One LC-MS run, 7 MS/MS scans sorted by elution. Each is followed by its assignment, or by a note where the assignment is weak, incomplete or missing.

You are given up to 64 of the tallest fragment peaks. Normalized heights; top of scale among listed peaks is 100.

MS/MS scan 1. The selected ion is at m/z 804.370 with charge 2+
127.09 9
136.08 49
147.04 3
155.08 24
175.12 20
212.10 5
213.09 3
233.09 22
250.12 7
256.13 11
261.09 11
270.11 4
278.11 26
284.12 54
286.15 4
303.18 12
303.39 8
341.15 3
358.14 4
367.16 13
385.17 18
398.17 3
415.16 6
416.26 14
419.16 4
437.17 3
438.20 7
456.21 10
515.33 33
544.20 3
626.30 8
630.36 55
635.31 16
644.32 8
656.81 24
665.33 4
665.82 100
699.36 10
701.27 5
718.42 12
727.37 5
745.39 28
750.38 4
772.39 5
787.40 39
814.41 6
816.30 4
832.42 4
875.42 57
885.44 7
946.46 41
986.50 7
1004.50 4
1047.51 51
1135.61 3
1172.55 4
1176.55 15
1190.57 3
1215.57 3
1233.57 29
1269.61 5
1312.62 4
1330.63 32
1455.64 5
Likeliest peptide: not identified

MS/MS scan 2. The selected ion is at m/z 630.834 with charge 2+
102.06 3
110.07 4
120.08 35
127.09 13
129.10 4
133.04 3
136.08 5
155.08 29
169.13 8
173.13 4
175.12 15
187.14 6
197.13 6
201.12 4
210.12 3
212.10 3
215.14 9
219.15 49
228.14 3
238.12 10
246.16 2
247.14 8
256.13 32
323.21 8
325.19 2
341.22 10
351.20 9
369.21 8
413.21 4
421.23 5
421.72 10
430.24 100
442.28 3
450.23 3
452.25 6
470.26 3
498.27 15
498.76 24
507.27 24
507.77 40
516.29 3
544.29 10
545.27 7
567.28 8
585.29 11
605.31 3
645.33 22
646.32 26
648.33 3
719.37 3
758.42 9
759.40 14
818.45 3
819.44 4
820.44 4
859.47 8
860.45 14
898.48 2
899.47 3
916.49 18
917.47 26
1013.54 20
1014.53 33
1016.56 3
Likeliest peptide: FVPGTLTN(+0.98)PSAR
Probability: 0.95
Assigned peaks:
m/z 175.12: y1
m/z 246.16: y2
m/z 430.24: y4
m/z 545.27: y5
m/z 646.32: y6
m/z 759.40: y7
m/z 860.45: y8
m/z 917.47: y9
m/z 1014.53: y10
m/z 507.77: y10^2
m/z 247.14: b2
m/z 413.21: y4-NH3
m/z 421.72: y8-H2O^2
m/z 899.47: y9-H2O
m/z 450.23: y9-H2O^2
m/z 498.76: y10-H2O^2
m/z 219.15: a2
m/z 127.09: int(PG-CO)
m/z 155.08: int(PG)
m/z 169.13: int(VP-CO)
m/z 187.14: int(TL-CO)
m/z 197.13: int(VP)
m/z 215.14: int(TL)
m/z 238.12: int(PGT-H2O)
m/z 256.13: int(PGT)
m/z 369.21: int(PGTL)
m/z 470.26: int(PGTLT)
m/z 585.29: int(PGTLTN(+0.98))
m/z 120.08: Imm-F

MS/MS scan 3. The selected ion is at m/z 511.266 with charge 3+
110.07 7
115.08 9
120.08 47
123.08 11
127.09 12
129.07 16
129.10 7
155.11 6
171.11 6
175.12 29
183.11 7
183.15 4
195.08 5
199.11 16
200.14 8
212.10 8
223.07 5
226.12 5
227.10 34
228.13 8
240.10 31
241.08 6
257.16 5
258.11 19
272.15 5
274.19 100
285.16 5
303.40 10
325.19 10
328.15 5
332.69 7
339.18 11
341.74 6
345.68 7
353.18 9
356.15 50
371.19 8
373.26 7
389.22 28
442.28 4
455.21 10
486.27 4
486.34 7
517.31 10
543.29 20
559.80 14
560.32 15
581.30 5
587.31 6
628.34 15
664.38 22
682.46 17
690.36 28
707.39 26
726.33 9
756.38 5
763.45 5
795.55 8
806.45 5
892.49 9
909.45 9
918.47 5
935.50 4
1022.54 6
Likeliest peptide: EQLPEEVFK(+43.01)DVR
Probability: 0.90
Assigned peaks:
m/z 175.12: y1
m/z 274.19: y2
m/z 389.22: y3
m/z 560.32: y4
m/z 707.39: y5
m/z 806.45: y6
m/z 935.50: y7
m/z 581.30: y9^2
m/z 258.11: b2
m/z 371.19: b3
m/z 726.33: b6
m/z 257.16: y2-NH3
m/z 543.29: y4-NH3
m/z 272.15: y4-NH3^2
m/z 690.36: y5-NH3
m/z 345.68: y5-NH3^2
m/z 918.47: y7-NH3
m/z 240.10: b2-H2O
m/z 241.08: b2-NH3
m/z 353.18: b3-H2O
m/z 199.11: int(PE-CO)
m/z 227.10: int(PE)
m/z 356.15: int(PEE)
m/z 455.21: int(PEEV)
m/z 120.08: Imm-F

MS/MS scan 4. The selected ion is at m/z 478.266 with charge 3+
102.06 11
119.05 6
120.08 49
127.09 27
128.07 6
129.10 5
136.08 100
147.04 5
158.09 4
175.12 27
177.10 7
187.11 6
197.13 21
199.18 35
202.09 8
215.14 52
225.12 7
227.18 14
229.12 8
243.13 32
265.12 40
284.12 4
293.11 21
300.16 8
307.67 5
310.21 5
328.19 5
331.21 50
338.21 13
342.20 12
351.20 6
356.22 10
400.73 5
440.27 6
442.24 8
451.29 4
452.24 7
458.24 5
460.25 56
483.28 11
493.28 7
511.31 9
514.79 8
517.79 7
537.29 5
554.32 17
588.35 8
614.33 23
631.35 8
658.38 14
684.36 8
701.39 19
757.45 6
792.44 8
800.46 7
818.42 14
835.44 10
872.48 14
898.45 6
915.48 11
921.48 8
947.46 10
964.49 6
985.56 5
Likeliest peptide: ELIIEGFK(+43.01)EGVR
Probability: 0.90
Assigned peaks:
m/z 175.12: y1
m/z 331.21: y3
m/z 460.25: y4
m/z 631.35: y5
m/z 835.44: y7
m/z 964.49: y8
m/z 243.13: b2
m/z 356.22: b3
m/z 158.09: y1-NH3
m/z 442.24: y4-H2O
m/z 614.33: y5-NH3
m/z 307.67: y5-NH3^2
m/z 818.42: y7-NH3
m/z 947.46: y8-NH3
m/z 225.12: b2-H2O
m/z 338.21: b3-H2O
m/z 451.29: b4-H2O
m/z 102.06: a1
m/z 215.14: a2
m/z 199.18: int(LI-CO)
m/z 227.18: int(LI)
m/z 300.16: int(IEG)
m/z 120.08: Imm-F

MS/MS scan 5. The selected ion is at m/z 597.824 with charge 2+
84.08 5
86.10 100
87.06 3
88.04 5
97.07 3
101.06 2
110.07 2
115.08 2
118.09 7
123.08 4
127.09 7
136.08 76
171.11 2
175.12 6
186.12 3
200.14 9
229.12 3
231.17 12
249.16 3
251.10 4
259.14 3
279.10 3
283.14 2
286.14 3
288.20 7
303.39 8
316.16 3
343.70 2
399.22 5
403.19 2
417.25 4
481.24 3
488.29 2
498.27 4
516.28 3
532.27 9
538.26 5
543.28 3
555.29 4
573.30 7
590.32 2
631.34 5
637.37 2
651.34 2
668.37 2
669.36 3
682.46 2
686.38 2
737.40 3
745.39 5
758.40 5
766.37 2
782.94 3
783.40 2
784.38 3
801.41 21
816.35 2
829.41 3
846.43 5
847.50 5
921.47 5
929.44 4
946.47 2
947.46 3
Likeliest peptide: SK(+43.01)GSLGIDYIV
Probability: 0.45
Could also be: (+43.01)-SKGSLGIDYIV (0.40); anything else (0.15)
Assigned peaks for the first candidate:
m/z 118.09: y1
m/z 231.17: y2
m/z 259.14: b2
m/z 316.16: b3
m/z 403.19: b4
m/z 516.28: b5
m/z 573.30: b6
m/z 686.38: b7
m/z 343.70: b7^2
m/z 801.41: b8
m/z 498.27: b5-H2O
m/z 555.29: b6-H2O
m/z 668.37: b7-H2O
m/z 669.36: b7-NH3
m/z 783.40: b8-H2O
m/z 784.38: b8-NH3
m/z 946.47: b9-H2O
m/z 947.46: b9-NH3
m/z 488.29: a5
m/z 171.11: int(LG)
m/z 229.12: int(ID)
m/z 251.10: int(DY-CO)
m/z 279.10: int(DY)
m/z 286.14: int(GID)
m/z 399.22: int(LGID)
m/z 86.10: Imm-L/I
m/z 88.04: Imm-D
m/z 136.08: Imm-Y

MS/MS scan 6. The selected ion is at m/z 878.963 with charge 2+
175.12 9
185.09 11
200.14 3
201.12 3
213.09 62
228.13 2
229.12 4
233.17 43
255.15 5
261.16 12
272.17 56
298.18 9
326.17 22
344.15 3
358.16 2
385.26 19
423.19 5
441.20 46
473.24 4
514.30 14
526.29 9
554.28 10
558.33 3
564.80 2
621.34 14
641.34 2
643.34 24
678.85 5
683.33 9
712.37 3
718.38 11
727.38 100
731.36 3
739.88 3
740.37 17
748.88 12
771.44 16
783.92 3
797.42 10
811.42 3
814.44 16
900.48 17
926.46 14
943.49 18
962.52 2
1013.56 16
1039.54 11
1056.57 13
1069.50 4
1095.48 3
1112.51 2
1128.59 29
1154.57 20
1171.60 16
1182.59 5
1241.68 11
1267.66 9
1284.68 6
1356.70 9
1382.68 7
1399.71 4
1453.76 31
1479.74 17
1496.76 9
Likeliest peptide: no confident match

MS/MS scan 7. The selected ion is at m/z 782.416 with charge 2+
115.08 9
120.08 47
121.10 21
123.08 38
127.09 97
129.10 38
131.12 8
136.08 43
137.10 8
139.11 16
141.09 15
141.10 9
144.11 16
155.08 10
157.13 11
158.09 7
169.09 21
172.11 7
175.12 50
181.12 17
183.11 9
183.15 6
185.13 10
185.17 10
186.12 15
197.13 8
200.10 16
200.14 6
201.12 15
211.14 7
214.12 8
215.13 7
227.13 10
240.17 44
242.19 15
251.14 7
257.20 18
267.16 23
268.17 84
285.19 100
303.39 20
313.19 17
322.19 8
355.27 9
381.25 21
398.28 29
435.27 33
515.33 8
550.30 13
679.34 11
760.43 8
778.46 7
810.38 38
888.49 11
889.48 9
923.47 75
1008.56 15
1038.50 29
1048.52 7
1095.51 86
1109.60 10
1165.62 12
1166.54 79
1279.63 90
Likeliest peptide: LK(+43.01)LAGDLMEDLFR
Probability: 0.85
Could also be: anything else (0.15)
Assigned peaks:
m/z 175.12: y1
m/z 322.19: y2
m/z 435.27: y3
m/z 550.30: y4
m/z 679.34: y5
m/z 810.38: y6
m/z 923.47: y7
m/z 1038.50: y8
m/z 1095.51: y9
m/z 1279.63: y11
m/z 285.19: b2
m/z 398.28: b3
m/z 158.09: y1-NH3
m/z 268.17: b2-NH3
m/z 381.25: b3-NH3
m/z 257.20: a2
m/z 157.13: int(LA-CO)
m/z 185.13: int(LA)
m/z 120.08: Imm-F

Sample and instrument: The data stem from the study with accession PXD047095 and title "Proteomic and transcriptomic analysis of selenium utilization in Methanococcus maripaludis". The sample was prepared from Methanococcus maripaludis. Recorded for this sample: strain: JJ (DSM 2067); genome: CP026606; material: cells; medium: McSe medium. The digesting enzyme was trypsin. Instrument: Q Exactive; fragmentation: HCD.